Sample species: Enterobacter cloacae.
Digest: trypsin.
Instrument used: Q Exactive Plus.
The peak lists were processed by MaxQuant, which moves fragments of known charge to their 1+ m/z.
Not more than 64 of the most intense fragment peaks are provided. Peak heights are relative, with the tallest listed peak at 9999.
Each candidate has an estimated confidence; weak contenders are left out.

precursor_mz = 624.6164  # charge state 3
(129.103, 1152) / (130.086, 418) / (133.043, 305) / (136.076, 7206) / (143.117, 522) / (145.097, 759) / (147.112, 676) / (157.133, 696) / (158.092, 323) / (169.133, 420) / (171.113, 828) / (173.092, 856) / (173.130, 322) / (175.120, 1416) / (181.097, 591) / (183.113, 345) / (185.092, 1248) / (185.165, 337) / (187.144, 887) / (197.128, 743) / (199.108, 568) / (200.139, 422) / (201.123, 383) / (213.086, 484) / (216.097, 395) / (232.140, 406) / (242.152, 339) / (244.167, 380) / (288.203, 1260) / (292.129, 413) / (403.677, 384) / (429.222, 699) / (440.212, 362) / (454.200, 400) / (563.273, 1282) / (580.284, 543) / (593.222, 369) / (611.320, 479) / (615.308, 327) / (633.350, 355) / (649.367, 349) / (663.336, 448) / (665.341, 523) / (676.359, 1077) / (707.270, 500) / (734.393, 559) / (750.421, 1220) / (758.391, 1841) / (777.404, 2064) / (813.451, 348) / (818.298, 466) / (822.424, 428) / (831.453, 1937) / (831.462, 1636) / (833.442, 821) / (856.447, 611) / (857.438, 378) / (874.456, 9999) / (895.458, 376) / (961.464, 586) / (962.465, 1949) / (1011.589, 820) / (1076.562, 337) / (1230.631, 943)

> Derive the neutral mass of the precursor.
Evaluating 3 × (m/z − 1.00728) gives 1870.827 Da.

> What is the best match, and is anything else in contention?
  YQDGENAGYPTLC(+57.02)K(+43.01)GR (probable, 90%)

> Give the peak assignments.
| m/z | ion |
|---|---|
| 175.120 | y1 |
| 232.140 | y2 |
| 563.273 | y4 |
| 676.359 | y5 |
| 777.404 | y6 |
| 874.456 | y7 |
| 292.129 | b2 |
| 593.222 | b5 |
| 707.270 | b6 |
| 158.092 | y1-NH3 |
| 856.447 | y7-H2O |
| 857.438 | y7-NH3 |
| 429.222 | y7-NH3++ |
| 818.298 | b8-NH3 |
| 171.113 | internal PT-CO |
| 181.097 | internal PT-H2O |
| 199.108 | internal PT |
| 133.043 | C(cam) immonium |
| 136.076 | Y immonium |

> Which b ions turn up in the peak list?
b2, b5 and b6.

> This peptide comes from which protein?
Ubiquinone biosynthesis protein UbiU (ubiU, A0AAW6RXI3), residues 220 to 235; number of other genes with the same peptide: 1.

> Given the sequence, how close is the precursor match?
That is an error of +0.3 ppm, since the calculated m/z is 624.6162.

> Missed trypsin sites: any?
Count: 0.